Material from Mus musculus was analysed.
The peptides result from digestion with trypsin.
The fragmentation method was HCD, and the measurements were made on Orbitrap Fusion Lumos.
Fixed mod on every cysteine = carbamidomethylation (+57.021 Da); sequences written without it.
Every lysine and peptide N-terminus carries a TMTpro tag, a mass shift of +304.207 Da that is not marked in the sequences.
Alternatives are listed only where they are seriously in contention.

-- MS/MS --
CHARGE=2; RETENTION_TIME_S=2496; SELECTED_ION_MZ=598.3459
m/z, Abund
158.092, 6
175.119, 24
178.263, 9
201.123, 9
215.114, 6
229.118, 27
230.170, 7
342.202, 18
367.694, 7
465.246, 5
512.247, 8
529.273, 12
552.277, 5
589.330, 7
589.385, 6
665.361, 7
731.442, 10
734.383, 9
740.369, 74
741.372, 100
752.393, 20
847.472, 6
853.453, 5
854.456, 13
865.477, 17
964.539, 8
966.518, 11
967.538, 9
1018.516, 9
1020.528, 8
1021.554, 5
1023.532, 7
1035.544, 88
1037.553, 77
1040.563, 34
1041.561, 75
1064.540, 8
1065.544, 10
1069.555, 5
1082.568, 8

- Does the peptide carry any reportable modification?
  No reportable modification.

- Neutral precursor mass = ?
  It is 1194.677 Da, since (m/z − 1.00728) × 2 gives that value.

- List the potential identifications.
  CSLSLVGR, 0.99

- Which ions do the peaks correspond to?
  y1-NH3 = 158.09, y1 = 175.12, y2-NH3 = 215.11, b1 = 465.25, b2 = 552.28, b3 = 665.36, y7 = 731.44, b4-H2O = 734.38, b4 = 752.39, b5-H2O = 847.47, b5 = 865.48, b6 = 964.54